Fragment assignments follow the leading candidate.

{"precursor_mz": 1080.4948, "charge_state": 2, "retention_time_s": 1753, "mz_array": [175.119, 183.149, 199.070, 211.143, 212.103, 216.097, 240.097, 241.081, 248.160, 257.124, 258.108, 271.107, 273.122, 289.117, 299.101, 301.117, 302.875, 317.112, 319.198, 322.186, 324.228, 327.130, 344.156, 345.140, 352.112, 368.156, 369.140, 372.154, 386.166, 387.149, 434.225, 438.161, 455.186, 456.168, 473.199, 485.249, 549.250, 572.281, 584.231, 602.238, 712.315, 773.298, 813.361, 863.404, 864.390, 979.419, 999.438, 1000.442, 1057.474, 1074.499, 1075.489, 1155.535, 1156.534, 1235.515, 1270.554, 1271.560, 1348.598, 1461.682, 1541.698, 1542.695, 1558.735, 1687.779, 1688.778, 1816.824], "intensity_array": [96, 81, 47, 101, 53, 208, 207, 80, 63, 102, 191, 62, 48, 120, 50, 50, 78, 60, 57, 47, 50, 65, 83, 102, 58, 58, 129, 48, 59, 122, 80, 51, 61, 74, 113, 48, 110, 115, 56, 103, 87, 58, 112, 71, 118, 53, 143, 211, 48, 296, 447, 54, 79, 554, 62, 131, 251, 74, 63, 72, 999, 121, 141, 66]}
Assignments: {"y8": 1074.499, "b2": 216.097, "y13": 1688.778, "y4": 572.281, "y1": 175.119, "b3": 344.156, "y12-NH3": 1542.695, "y6": 863.404, "y14": 1816.824, "b3-NH3": 327.130, "b4-NH3": 455.186, "internal-QQE": 386.166, "internal-QQE-H2O": 368.156, "b5-NH3": 584.231, "y8-NH3": 1057.474, "y3": 485.249, "y2": 322.186, "b2-NH3": 199.070}
Candidate sequences:
  SQQQEP(ox)LVC(cam)PNYQSYFR 70%
  something unlisted 30%
Observed mass: 2158.975 Da

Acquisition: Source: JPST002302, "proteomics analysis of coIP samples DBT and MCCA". Species sampled: Mus musculus. Experimental condition: treatment: anti-MCCA antibody pull-down. The digesting enzyme was trypsin. Recorded with HCD fragmentation (instrument: Q Exactive).